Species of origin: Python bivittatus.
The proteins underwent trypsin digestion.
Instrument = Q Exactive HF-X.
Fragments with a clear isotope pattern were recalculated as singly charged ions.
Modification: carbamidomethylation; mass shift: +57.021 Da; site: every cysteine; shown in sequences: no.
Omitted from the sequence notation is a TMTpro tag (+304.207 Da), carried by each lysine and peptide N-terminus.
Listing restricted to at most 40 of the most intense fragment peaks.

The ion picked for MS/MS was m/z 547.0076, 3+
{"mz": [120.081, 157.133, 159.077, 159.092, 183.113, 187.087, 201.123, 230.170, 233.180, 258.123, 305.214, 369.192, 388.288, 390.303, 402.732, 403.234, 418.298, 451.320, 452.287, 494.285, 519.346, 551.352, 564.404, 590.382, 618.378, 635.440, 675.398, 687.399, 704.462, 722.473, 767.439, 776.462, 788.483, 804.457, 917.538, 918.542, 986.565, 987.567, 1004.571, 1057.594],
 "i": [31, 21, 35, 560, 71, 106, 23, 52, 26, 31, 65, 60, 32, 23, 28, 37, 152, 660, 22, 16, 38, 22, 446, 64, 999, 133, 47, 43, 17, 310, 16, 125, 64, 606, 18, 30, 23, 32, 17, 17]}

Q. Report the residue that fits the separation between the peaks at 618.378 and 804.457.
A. The step is 186.079; tryptophan (W) has residue mass 186.079 and matches it.

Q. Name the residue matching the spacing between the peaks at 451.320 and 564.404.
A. Delta = 113.084; match: leucine or isoleucine (L/I) (residue mass 113.084).

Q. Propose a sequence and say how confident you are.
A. LEAWLSALK, probability 99%

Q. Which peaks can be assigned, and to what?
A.
int(SA) 159.08
imm W 159.09
int(LS-H2O) 183.11
int(LS) 201.12
int(AW) 258.12
tag ion 305.21
a1 390.30
b1 418.30
y1 451.32
a2 519.35
y2 564.40
a3 590.38
b3 618.38
y3 635.44
y4-H2O 704.46
y4 722.47
a4 776.46
b4 804.46
b5 917.54
b6-H2O 986.57
b6 1004.57
b7-H2O 1057.59